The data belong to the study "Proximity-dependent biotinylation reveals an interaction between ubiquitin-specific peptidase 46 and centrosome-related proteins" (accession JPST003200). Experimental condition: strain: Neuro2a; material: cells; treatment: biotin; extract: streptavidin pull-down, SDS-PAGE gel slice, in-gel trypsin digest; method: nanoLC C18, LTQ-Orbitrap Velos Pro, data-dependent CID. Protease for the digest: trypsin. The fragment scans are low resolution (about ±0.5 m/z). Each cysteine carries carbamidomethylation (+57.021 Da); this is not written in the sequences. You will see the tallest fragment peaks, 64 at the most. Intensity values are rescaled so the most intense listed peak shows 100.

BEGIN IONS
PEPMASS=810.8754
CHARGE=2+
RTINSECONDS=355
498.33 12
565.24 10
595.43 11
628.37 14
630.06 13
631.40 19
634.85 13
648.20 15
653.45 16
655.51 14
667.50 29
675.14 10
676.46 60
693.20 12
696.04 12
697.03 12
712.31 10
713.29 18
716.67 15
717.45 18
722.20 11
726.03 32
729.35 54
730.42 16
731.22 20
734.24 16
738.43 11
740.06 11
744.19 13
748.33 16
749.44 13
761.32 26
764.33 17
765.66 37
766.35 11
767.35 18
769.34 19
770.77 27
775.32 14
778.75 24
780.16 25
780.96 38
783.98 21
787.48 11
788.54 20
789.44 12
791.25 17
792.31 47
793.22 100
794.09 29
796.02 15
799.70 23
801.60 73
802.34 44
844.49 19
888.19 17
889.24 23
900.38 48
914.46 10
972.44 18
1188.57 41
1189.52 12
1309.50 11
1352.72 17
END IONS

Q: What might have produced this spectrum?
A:
#1 VAVYSEQDTGQMHR [0.99]

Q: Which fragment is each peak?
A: 628.37 (y5), 729.35 (y6), 844.49 (y7), 972.44 (y8), 1188.57 (y10), 676.46 (y11^2), 726.03 (y12^2), 1309.50 (b12), 631.40 (b6-H2O), 801.60 (precursor-H2O^2), 730.42 (y6 13C), 1189.52 (y10 13C)

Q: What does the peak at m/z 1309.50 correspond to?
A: That's b12 at m/z 1309.50, in other words the first 12 residues (VAVYSEQDTGQM), charge 1+.